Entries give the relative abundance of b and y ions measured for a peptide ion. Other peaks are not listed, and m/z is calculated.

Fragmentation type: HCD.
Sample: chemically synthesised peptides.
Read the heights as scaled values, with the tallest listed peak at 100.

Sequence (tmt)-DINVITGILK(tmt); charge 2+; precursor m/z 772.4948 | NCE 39
x=345.197, ab=100, id=b1
x=376.276, ab=67, id=y1
x=458.281, ab=34, id=b2
x=489.360, ab=48, id=y2
x=572.324, ab=93, id=b3
x=602.444, ab=10, id=y3
x=659.465, ab=34, id=y4
x=671.393, ab=69, id=b4
x=760.513, ab=48, id=y5
x=784.477, ab=35, id=b5
x=873.597, ab=29, id=y6
x=885.524, ab=14, id=b6
x=942.546, ab=20, id=b7
x=972.665, ab=8, id=y7
x=1055.630, ab=15, id=b8
x=1086.708, ab=10, id=y8
x=1168.714, ab=7, id=b9
x=1199.792, ab=5, id=y9

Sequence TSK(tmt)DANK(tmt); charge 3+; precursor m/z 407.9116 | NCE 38
x=189.087, ab=11, id=b2
x=376.276, ab=56, id=y1
x=490.319, ab=100, id=y2
x=517.324, ab=23, id=y5++
x=546.345, ab=6, id=b3
x=560.840, ab=15, id=y6++
x=561.356, ab=41, id=y3
x=661.372, ab=9, id=b4
x=676.383, ab=15, id=y4

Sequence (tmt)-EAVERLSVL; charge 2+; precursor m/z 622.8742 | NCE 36
x=231.170, ab=2, id=y2
x=359.213, ab=41, id=b1
x=430.250, ab=36, id=b2
x=529.318, ab=40, id=b3
x=587.388, ab=52, id=y5
x=658.361, ab=100, id=b4
x=716.430, ab=18, id=y6
x=815.499, ab=20, id=y7
x=886.536, ab=56, id=y8
x=927.546, ab=1, id=b6

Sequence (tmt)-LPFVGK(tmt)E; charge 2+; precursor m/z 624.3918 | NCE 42
x=343.254, ab=100, id=b1
x=440.307, ab=5, id=b2
x=453.268, ab=2, id=y6++
x=505.318, ab=11, id=y2
x=550.865, ab=1, id=b6++
x=562.340, ab=47, id=y3
x=587.375, ab=11, id=b3
x=661.408, ab=30, id=y4
x=686.444, ab=6, id=b4
x=743.465, ab=2, id=b5
x=808.477, ab=14, id=y5
x=905.529, ab=67, id=y6

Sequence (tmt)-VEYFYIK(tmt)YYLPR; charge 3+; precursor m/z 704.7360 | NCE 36
x=175.119, ab=100, id=y1
x=272.172, ab=50, id=y2
x=329.239, ab=31, id=b1
x=385.256, ab=11, id=y3
x=458.281, ab=38, id=b2
x=534.824, ab=10, id=y6++
x=548.319, ab=10, id=y4
x=591.366, ab=15, id=y7++
x=621.345, ab=31, id=b3
x=672.898, ab=21, id=y8++
x=701.413, ab=69, id=b7++
x=711.382, ab=19, id=y5
x=746.432, ab=10, id=y9++
x=768.413, ab=35, id=b4
x=782.944, ab=55, id=b8++
x=827.963, ab=24, id=y10++
x=864.476, ab=54, id=b9++
x=892.485, ab=42, id=y11++
x=921.018, ab=26, id=b10++
x=1044.560, ab=12, id=b6
x=1068.640, ab=14, id=y6

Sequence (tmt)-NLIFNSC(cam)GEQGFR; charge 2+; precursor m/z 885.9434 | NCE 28
x=175.119, ab=24, id=y1
x=344.213, ab=62, id=b1
x=379.209, ab=8, id=y3
x=457.297, ab=96, id=b2
x=507.267, ab=46, id=y4
x=570.381, ab=96, id=b3
x=693.331, ab=10, id=y6
x=717.450, ab=33, id=b4
x=831.493, ab=26, id=b5
x=918.525, ab=11, id=b6
x=940.394, ab=20, id=y8
x=1054.437, ab=26, id=y9
x=1078.555, ab=11, id=b7
x=1201.505, ab=100, id=y10
x=1264.619, ab=32, id=b9
x=1314.590, ab=52, id=y11
x=1392.678, ab=16, id=b10
x=1427.674, ab=26, id=y12
x=1596.768, ab=9, id=b12

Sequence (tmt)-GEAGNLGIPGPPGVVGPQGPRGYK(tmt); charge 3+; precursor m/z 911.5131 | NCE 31
x=376.276, ab=2, id=y1
x=416.234, ab=4, id=b2
x=453.772, ab=1, id=y6++
x=487.271, ab=2, id=b3
x=544.293, ab=2, id=b4
x=566.327, ab=2, id=y8++
x=594.838, ab=3, id=y9++
x=644.372, ab=2, id=y10++
x=658.336, ab=7, id=b5
x=770.943, ab=2, id=y13++
x=771.420, ab=7, id=b6
x=819.470, ab=14, id=y14++
x=828.441, ab=22, id=b7
x=847.981, ab=4, id=y15++
x=896.507, ab=100, id=y16++
x=941.525, ab=46, id=b8
x=953.049, ab=3, id=y17++
x=981.560, ab=8, id=y18++
x=1038.102, ab=3, id=y19++
x=1038.578, ab=3, id=b9
x=1095.600, ab=6, id=b10
x=1123.634, ab=2, id=y21++
x=1131.647, ab=1, id=y8
x=1159.153, ab=2, id=y22++
x=1188.669, ab=5, id=y9
x=1287.737, ab=6, id=y10
x=1289.705, ab=7, id=b12
x=1540.880, ab=2, id=y13
x=1637.932, ab=1, id=y14
x=1792.007, ab=4, id=y16

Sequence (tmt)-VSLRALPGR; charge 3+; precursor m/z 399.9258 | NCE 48
x=165.100, ab=7, id=y3++
x=175.119, ab=100, id=y1
x=232.140, ab=18, id=y2
x=329.193, ab=63, id=y3
x=329.239, ab=58, id=b1
x=343.232, ab=56, id=b4++
x=378.750, ab=7, id=b5++
x=416.271, ab=55, id=b2
x=435.269, ab=4, id=y8++
x=442.277, ab=10, id=y4
x=513.314, ab=17, id=y5
x=529.355, ab=12, id=b3
x=685.456, ab=2, id=b4

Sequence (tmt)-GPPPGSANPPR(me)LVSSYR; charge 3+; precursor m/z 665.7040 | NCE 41
x=175.119, ab=63, id=y1
x=287.192, ab=100, id=b1
x=338.182, ab=4, id=y2
x=384.244, ab=54, id=b2
x=425.214, ab=4, id=y3
x=481.297, ab=3, id=b3
x=512.246, ab=13, id=y4
x=544.814, ab=13, id=y9++
x=601.836, ab=6, id=y10++
x=611.315, ab=17, id=y5
x=635.371, ab=26, id=b5
x=637.354, ab=3, id=y11++
x=709.381, ab=5, id=y13++
x=722.403, ab=26, id=b6
x=724.399, ab=26, id=y6
x=757.907, ab=31, id=y14++
x=793.441, ab=19, id=b7
x=806.434, ab=25, id=y15++
x=854.960, ab=14, id=y16++
x=907.484, ab=30, id=b8